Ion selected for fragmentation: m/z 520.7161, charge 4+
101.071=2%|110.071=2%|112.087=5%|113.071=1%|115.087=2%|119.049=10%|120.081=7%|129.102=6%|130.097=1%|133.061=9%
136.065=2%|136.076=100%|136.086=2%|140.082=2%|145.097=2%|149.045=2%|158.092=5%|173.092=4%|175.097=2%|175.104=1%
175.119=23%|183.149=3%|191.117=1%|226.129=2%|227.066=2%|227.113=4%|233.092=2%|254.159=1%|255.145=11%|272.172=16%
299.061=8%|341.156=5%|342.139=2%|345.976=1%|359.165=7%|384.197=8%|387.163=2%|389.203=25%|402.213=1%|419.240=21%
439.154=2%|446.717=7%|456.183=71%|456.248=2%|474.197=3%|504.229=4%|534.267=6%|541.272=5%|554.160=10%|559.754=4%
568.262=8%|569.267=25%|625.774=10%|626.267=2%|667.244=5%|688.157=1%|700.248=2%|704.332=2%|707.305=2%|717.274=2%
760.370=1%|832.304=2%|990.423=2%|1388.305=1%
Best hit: S[+79.9663]RDDLYDQDDSRDFPR
P(correct): 0.99
Molecular formula: C82H123N26O36P; Theoretical neutral mass: 2078.8331 Da; Matched intensity: 79%; Bonds covered: 11 of 15; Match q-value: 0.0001; Source protein: Lipolysis-stimulated lipoprotein receptor (LSR, Q86X29); Residues: 530-545; Species: Homo sapiens; Order taken from the database: S1-D4, S11-R12
Peaks accounted for:
mz,ion
136.08,Imm-Y
456.18,b4-H3PO4
389.20,y6 2+
569.27,b5-H3PO4
175.12,y1
419.24,y3
272.17,y2
255.15,y2-NH3
625.77,y10 2+
554.16,b4
568.26,y9 2+
446.72,y7 2+
120.08,Imm-F
359.17,internal-DSR
534.27,y4
341.16,b3-H3PO4
158.09,y1-NH3
112.09,Imm-R-NH3
667.24,b5
504.23,y8 2+
474.20,internal-DDSR
387.16,internal-RDD
226.13,b2-H3PO4
990.42,y8-NH3
707.31,y11 2+
101.07,Imm-Q
760.37,y6-NH3
402.21,y3-NH3
254.16,y2-H2O

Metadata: The sample derives from Homo sapiens. Sample details: health: multiple myeloma; strain: MM.1S; extract: phosphopeptide enrichment (Fe3+-IMAC). Protease: trypsin. The peptide ions were fragmented by HCD; the mass spectrometer was Q Exactive Plus.